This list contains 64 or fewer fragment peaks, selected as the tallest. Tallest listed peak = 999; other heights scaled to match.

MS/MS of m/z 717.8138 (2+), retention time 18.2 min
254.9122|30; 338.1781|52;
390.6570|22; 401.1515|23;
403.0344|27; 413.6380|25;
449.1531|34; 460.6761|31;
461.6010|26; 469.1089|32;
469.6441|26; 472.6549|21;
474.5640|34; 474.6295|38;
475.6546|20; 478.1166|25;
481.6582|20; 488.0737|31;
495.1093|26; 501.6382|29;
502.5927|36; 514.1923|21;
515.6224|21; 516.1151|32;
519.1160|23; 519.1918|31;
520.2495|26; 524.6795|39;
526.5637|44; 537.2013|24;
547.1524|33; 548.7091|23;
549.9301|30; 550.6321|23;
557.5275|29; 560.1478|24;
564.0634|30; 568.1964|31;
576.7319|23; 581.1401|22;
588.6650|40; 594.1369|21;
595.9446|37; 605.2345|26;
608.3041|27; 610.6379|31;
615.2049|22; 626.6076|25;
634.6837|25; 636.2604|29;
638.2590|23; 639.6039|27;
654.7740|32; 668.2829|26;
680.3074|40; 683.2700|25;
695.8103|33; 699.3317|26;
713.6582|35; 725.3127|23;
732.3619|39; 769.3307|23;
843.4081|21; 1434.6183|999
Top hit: TKYDM(ox)TPEDYR
Certainty: 60%
Lower-ranked matches: something unlisted (40%)
Neutral mass: 1433.613 Da
Fragment annotation: 1434.6183 is precursor, 338.1781 is y2, 638.2590 is b5-17

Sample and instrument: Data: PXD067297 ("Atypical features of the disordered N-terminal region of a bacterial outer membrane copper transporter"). In terms of species, the sample is from Caulobacter vibrioides NA1000. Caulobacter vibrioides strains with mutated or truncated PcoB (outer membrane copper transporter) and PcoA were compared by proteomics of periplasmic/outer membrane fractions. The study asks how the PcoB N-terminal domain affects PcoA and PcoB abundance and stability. Sample details: strain: NA1000; medium: PYE. Proteins were cut into peptides with trypsin. Spectra from timsTOF Pro.